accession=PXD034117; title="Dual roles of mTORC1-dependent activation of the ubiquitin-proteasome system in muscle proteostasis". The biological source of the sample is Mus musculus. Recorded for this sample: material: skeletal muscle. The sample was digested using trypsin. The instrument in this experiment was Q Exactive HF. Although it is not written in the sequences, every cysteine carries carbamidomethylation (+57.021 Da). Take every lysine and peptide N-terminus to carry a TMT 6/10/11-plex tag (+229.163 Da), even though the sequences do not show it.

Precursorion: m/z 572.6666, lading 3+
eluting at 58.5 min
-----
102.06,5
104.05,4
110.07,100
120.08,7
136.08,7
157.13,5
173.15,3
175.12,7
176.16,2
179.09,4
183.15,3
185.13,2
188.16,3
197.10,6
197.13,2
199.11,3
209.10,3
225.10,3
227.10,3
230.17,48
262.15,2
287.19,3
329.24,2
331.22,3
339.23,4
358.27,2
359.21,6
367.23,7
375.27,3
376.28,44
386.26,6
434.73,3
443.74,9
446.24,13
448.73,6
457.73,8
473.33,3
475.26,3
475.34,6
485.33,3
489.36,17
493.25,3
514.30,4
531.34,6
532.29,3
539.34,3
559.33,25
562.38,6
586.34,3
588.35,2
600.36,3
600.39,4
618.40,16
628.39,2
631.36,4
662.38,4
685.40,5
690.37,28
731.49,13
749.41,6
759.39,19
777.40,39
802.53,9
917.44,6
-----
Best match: ESLMSHAIELK (99%)
Modifications: only the fixed ones
Elemental formula: C70[13C]8H132N16[15N]2O22S
Mass error: +5.0 ppm
Bond coverage: 10 of 10
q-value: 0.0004
Protein: Phospholipase A-2-activating protein (Plaa, P27612)
Protein's organism: Mus musculus
Measured neutral mass: 1714.978 Da
Peak labels:
mz,ion
102.06,immonium E
104.05,immonium M
110.07,immonium H
157.13,AI-CO internal
185.13,AI internal
197.10,SH-CO internal
209.10,HA internal
225.10,SH internal
230.17,whole tag
331.22,a1
358.27,y1-H2O
359.21,b1
376.28,y1
446.24,b2
448.73,b6-H2O++
457.73,b6++
489.36,y2
493.25,b7++
531.34,a3
559.33,b3
600.39,y3-H2O
618.40,y3
662.38,a4
690.37,b4
731.49,y4
749.41,a5
759.39,b5-H2O
777.40,b5
802.53,y5